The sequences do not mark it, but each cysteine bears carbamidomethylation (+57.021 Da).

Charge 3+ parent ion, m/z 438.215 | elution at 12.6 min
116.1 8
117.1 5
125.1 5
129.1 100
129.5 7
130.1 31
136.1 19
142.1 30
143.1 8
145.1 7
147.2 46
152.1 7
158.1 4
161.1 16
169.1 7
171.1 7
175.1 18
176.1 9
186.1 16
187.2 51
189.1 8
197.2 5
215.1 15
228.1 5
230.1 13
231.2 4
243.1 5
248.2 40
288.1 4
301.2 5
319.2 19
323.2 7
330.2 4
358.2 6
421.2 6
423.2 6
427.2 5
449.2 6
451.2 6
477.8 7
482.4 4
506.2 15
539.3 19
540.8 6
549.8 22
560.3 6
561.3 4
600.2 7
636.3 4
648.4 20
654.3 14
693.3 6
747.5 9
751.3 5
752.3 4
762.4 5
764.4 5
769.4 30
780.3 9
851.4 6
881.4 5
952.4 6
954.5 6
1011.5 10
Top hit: ITSGGKDDGYATK (confidence 99%)
PTMs: none; Cleavages seen: 12 of 12; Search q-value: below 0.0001; From protein: PS II complex 12 kDa extrinsic protein (AB1Y20_004426, A0AB34IW75); Residues: 146-158; Species: Prymnesium parvum
Labelled peaks: 147.2 (y1 +K) | 248.2 (y2 +T) | 319.2 (y3 +A) | 482.4 (y4 +Y) | 539.3 (y5 +G) | 654.3 (y6 +D) | 769.4 (y7 +D) | 449.2 (y8^2+ +K) | 954.5 (y9 +G) | 477.8 (y9^2+) | 1011.5 (y10 +G) | 506.2 (y10^2+) | 549.8 (y11^2+ +S) | 600.2 (y12^2+ +T) | 215.1 (b2 +IT) | 330.2 (b7^2+) | 129.1 (y1-18) | 230.1 (y2-18) | 301.2 (y3-18) | 636.3 (y6-18) | 751.3 (y7-18) | 197.2 (b2-18) | 187.2 (a2) | 136.1 (imm. Y)

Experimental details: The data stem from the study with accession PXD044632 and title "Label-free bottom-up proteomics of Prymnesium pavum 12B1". organism=Prymnesium parvum. Sample details: strain: 12B1; material: lyophilized cell pellet; extract: tryptic peptides (urea/SDS lysate). The protease used was trypsin. Precursors were fragmented using HCD; instrument: Orbitrap Fusion. MS2 resolution: low (0.5 m/z tolerance).